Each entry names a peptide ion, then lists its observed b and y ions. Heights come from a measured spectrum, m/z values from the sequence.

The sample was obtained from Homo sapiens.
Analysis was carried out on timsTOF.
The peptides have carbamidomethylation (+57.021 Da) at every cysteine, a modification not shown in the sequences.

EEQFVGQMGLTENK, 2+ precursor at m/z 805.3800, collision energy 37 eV
259.092 66 = b2,
491.246 26 = y4,
534.219 29 = b4,
633.288 66 = b5,
661.352 61 = y6,
690.309 24 = b6,
792.392 97 = y7,
818.368 46 = b7,
920.451 100 = y8,
977.472 47 = y9,
1076.541 29 = y10,
1223.609 58 = y11

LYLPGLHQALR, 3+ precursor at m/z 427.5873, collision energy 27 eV
359.240 27 = y3,
369.224 100 = y6++,
390.239 62 = b3,
397.732 55 = b7++,
397.735 66 = y7++,
446.262 93 = y8++,
487.292 38 = b4,
487.299 28 = y4,
624.358 66 = y5,
794.456 30 = b7,
794.463 75 = y7

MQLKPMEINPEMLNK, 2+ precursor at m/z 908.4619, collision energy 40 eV
260.106 85 = b2,
373.190 100 = b3,
501.285 54 = b4,
598.338 60 = b5,
731.376 97 = y6,
845.419 55 = y7,
971.505 40 = b8,
1087.545 40 = y9,
1315.638 32 = y11

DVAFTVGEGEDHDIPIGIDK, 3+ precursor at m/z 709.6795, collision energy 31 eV
215.103 37 = b2,
262.140 32 = y2,
286.140 45 = b3,
432.245 48 = y4,
433.208 22 = b4,
504.280 37 = y9++,
534.256 49 = b5,
633.324 42 = b6,
642.382 20 = y6,
654.825 34 = y12++,
690.346 30 = b7,
719.346 36 = y13++,
747.857 98 = y14++,
755.466 20 = y7,
797.391 37 = y15++,
847.915 73 = y16++,
848.397 29 = b16++,
921.449 90 = y17++,
956.968 100 = y18++

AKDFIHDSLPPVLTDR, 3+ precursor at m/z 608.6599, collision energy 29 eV
315.166 31 = b3,
350.703 15 = y6++,
356.692 38 = b6++,
391.194 23 = y3,
399.229 100 = y7++,
457.722 22 = b8++,
499.287 36 = y9++,
504.278 34 = y4,
514.264 34 = b9++,
562.790 35 = b10++,
575.319 41 = b5,
603.346 23 = y5,
611.317 32 = b11++,
625.330 25 = y11++,
660.851 31 = b12++,
681.872 17 = y12++,
700.399 21 = y6,
712.378 22 = b6,
755.407 26 = y13++,
797.452 74 = y7,
812.920 22 = y14++,
827.405 10 = b7,
910.536 29 = y8,
914.437 13 = b8,
997.568 16 = y9,
1027.521 34 = b9,
1124.573 26 = b10

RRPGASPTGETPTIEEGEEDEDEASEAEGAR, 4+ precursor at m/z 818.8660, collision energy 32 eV
432.220 48 = y4,
503.257 37 = y5,
505.262 52 = b10++,
517.723 100 = y10++,
555.786 100 = b11++,
632.300 68 = y6,
711.378 36 = b14++,
719.332 29 = y7,
775.900 51 = b15++,
790.369 91 = y8,
868.932 63 = b17++,
919.412 46 = y9,
933.453 44 = b18++,
1034.438 50 = y10,
1055.488 69 = b20++,
1120.009 57 = b21++,
1163.481 46 = y11,
1242.044 83 = b23++,
1277.562 48 = b24++,
1278.508 25 = y12

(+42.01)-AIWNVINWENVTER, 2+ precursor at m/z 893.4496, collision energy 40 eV
227.139 36 = b2,
304.162 26 = y2,
405.209 37 = y3,
413.218 25 = b3,
504.278 16 = y4,
527.261 38 = b4,
618.321 33 = y5,
626.330 100 = b5,
739.414 28 = b6,
747.363 27 = y6,
853.457 13 = b7,
933.442 45 = y7,
1039.536 12 = b8,
1047.485 68 = y8,
1160.569 12 = y9,
1259.638 23 = y10,
1373.681 29 = y11,
1381.690 15 = b11,
1559.760 12 = y12

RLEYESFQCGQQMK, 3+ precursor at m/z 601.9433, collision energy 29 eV
278.153 56 = y2,
399.235 48 = b3,
406.212 100 = y3,
513.728 70 = y8++,
562.298 34 = b4,
591.292 48 = y5,
691.341 54 = b5,
751.323 44 = y6,
778.373 56 = b6,
879.381 52 = y7,
925.441 56 = b7,
1026.450 34 = y8,
1053.500 59 = b8,
1113.482 43 = y9

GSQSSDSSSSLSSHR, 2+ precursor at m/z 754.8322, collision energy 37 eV
399.210 69 = y3,
486.242 49 = y4,
562.210 51 = b6,
599.326 100 = y5,
773.390 89 = y7,
860.422 92 = y8,
947.454 64 = y9,
1149.513 50 = y11,
1334.546 56 = b14

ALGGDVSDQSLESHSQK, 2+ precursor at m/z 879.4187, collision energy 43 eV
242.150 86 = b3,
275.171 51 = y2,
362.203 100 = y3,
414.198 50 = b5,
499.262 44 = y4,
513.267 45 = b6,
586.294 50 = y5,
715.326 66 = b8,
715.337 76 = y6,
828.421 40 = y7,
843.384 38 = b9,
915.453 94 = y8,
1043.500 37 = b11,
1043.512 35 = y9,
1158.539 52 = y10,
1172.543 63 = b12,
1245.571 29 = y11,
1483.666 71 = b15

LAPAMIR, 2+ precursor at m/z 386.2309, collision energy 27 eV
288.203 50 = y2,
419.243 87 = y3,
490.281 100 = y4,
597.343 46 = b6,
658.370 64 = y6

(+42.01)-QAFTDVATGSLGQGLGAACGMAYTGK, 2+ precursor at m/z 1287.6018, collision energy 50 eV
389.182 100 = b3,
468.245 44 = y4,
539.282 35 = y5,
605.257 68 = b5,
704.325 34 = b6,
727.344 39 = y7,
876.410 39 = b8,
958.412 44 = y9,
1086.471 32 = y11,
1190.569 24 = b12,
1384.635 27 = y14,
1488.733 22 = b15

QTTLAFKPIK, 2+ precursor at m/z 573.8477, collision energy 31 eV
260.197 32 = y2,
331.161 55 = b3,
357.250 66 = y3,
444.245 35 = b4,
485.345 54 = y4,
515.282 22 = b5,
632.413 53 = y5,
703.450 100 = y6,
816.534 69 = y7,
887.499 25 = b8,
917.582 62 = y8,
1000.583 25 = b9,
1018.630 28 = y9